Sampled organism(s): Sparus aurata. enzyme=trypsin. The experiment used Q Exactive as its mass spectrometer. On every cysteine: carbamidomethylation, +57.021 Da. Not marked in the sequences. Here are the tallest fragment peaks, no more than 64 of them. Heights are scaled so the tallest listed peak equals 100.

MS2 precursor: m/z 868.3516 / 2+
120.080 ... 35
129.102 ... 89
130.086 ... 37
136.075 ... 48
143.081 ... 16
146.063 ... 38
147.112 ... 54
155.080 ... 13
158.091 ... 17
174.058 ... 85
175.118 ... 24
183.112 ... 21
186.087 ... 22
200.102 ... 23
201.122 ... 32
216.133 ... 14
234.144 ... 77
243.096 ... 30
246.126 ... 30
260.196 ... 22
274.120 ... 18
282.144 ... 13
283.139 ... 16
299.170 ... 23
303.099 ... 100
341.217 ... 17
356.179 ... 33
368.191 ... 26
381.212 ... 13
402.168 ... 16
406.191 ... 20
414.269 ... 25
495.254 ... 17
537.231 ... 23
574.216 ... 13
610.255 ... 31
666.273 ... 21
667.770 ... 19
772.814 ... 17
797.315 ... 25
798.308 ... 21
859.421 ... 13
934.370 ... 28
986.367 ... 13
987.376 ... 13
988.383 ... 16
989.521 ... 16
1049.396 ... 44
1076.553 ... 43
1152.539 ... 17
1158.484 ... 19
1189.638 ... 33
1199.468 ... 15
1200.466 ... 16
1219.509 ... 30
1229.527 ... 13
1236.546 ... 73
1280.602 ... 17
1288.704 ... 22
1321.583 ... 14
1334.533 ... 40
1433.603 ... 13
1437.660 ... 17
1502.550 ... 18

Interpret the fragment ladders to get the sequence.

Precursor m/z 868.3516 at 2+ works out to 1734.689 Da neutral mass.

Series: y; read from: C-terminus; start: water plus a proton (19.018):
y1 147.112: +128.094 = K
y2 234.144: +87.032 = S
y4 406.191: +172.047 = possibly D + G (order not shown)
y5 537.231: +131.040 = M
y6 666.273: +129.042 = E
y7 797.315: +131.042 = M
y8 934.370: +137.055 = H
y9 1049.396: +115.026 = D
y11 1219.509: +170.113 = possibly A + V, or G + L/I (order not shown)
y12 1334.533: +115.024 = D
y13 1433.603: +99.070 = V
Last y -> MH+ (whole peptide): 302.09 = an unassigned stretch

The b ions, taken from the N-terminus, build up from a proton (1.007):
b1 174.058: +173.051 = M with the terminal +42.01
b2 303.099: +129.041 = E
b3 402.168: +99.069 = V
b5 574.216: +172.048 = possibly D + G (order not shown)
b? 1199.468: +625.252 = an unassigned stretch
b? 1502.550: +303.082 = an unassigned stretch
What is left from the last b ion to MH+ less water: 215.14 = possibly K + S (order not shown)

The complement of y 1219.509 lies 57.02 from b 574.216: G
The complement of y 1049.396 lies 113.09 from b 574.216: L/I

From these steps alone: (ac)-MEVDGLDHMEM(172.047 Da)SK. Each L may be isoleucine.

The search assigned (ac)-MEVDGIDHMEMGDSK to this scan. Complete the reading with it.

172.047 Da is GD, whose residues add up to 172.048.
Peptide mass: 1734.690 Da (calculated).

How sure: 99%
Marked peaks: 303.099 [b2+] | 129.102 [y1-H2O+] | 174.058 [b1+] | 234.144 [y2+] | 147.112 [y1+] | 1049.396 [y9+] | 1334.533 [y12+] | 146.063 [a1+] | 130.086 [y1-NH3+] | 610.255 [y11++] | 1219.509 [y11+] | 934.370 [y8+] | 797.315 [y7+] | 537.231 [y5+] | 666.273 [y6+] | 406.191 [y4+] | 667.770 [y12++] | 1502.550 [b13+] | 772.814 [y14-H2O++] | 402.168 [b3+] | 1200.466 [b10+ isotope] | 1199.468 [b10+] | 216.133 [y2-H2O+] | 574.216 [b5+] | 1433.603 [y13+]